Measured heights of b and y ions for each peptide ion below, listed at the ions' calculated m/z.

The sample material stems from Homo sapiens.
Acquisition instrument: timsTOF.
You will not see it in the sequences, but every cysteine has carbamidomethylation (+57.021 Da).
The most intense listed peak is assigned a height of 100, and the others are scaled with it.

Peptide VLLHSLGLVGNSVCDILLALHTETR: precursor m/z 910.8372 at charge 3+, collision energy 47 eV
378.704 80 y6 2+
417.266 97 b8 2+
463.303 82 b4
495.311 92 b10 2+
506.257 21 y4
527.306 100 y9 2+
583.848 93 y10 2+
643.316 27 y5
663.419 34 b6
720.440 70 b7
721.377 52 y12 2+
756.400 21 y6
827.437 94 y7
833.524 79 b8
899.959 95 y16 2+
932.593 38 b9
940.521 75 y8
989.614 41 b10
1034.546 90 y19 2+
1053.605 43 y9
1103.657 27 b11

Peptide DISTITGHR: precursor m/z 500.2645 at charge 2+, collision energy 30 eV
229.118 54 b2
470.247 48 y4
530.282 17 b5
583.331 27 y5
684.379 33 y6
771.411 100 y7

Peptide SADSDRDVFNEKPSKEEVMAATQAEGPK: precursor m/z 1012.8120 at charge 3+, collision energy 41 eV
632.263 30 b6
747.290 56 b7
801.410 62 y8
836.914 75 y16 2+
967.940 59 b17 2+
1082.994 100 b19 2+
1107.470 56 b10
1364.608 69 b12
1397.135 94 b26 2+

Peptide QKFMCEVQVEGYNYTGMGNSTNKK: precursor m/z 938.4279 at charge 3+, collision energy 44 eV
404.229 77 b3
462.209 81 b7 2+
535.270 68 b4
575.773 96 b9 2+
577.330 22 y5
657.809 93 y12 2+
668.805 77 b11 2+
691.373 78 y6
748.395 33 y7
767.851 90 y14 2+
879.435 32 y8
923.411 13 b7
936.457 22 y9
939.413 100 b15 2+
1037.504 71 y10
1059.992 69 y19 2+
1200.568 26 y11
1279.061 64 y22 2+

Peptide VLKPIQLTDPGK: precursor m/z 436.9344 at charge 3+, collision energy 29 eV
301.187 85 y3
416.214 31 y4
517.262 85 y5
551.392 29 b5
553.334 71 b10 2+
630.346 100 y6
679.450 40 b6
758.404 24 y7
871.488 28 y8
968.541 58 y9

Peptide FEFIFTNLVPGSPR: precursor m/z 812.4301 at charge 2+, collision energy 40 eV
277.118 88 b2
424.187 86 b3
513.278 96 y5
537.271 8 b4
612.346 60 y6
684.339 55 b5
725.430 85 y7
839.473 55 y8
940.521 29 y9
1087.589 100 y10
1111.582 41 b9